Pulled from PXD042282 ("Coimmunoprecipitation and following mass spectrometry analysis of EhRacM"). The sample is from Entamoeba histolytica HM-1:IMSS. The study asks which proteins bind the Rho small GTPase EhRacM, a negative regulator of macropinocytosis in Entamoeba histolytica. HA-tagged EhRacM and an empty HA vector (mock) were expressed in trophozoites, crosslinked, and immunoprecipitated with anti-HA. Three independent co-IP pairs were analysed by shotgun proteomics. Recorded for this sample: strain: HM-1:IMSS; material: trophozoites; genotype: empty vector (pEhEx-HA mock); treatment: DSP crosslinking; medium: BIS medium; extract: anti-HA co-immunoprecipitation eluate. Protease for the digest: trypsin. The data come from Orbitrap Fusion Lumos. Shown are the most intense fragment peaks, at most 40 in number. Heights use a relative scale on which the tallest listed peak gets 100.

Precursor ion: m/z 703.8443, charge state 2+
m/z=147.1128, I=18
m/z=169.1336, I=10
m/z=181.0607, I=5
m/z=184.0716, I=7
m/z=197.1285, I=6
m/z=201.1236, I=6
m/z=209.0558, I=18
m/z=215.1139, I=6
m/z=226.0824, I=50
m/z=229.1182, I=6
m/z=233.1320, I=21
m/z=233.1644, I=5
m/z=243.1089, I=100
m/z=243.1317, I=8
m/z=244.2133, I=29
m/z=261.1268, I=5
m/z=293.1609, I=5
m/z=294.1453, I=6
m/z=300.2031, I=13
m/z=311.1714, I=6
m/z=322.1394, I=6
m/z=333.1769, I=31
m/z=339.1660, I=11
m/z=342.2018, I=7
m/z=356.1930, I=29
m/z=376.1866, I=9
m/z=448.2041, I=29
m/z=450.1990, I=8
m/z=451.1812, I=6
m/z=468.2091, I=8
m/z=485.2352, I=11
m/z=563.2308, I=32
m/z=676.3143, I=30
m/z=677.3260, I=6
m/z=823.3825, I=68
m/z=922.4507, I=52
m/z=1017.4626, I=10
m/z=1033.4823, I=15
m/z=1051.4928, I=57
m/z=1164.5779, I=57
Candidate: NQLEVFIDDGEK (firm)
Chemical formula: C61H95N15O23
Calculated mass: 1405.6725 Da
Error: +1.1 ppm
Share of listed intensity explained: 79%
Cleavages seen: 9 of 11
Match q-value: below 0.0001
Protein's organism: Entamoeba histolytica
What each peak is:
y1: 147.11
internal EV-CO: 201.12
a2: 215.11
b2-NH3: 226.08
internal EV: 229.12
b2: 243.11
internal LE: 243.13
y3: 333.18
b3-NH3: 339.17
internal LEV: 342.20
b3: 356.19
internal EVF: 376.19
y4: 448.20
b4-NH3: 468.21
b4: 485.24
y5: 563.23
y6: 676.31
y7: 823.38
y8: 922.45
y9-H2O: 1033.48
y9: 1051.49
y10: 1164.58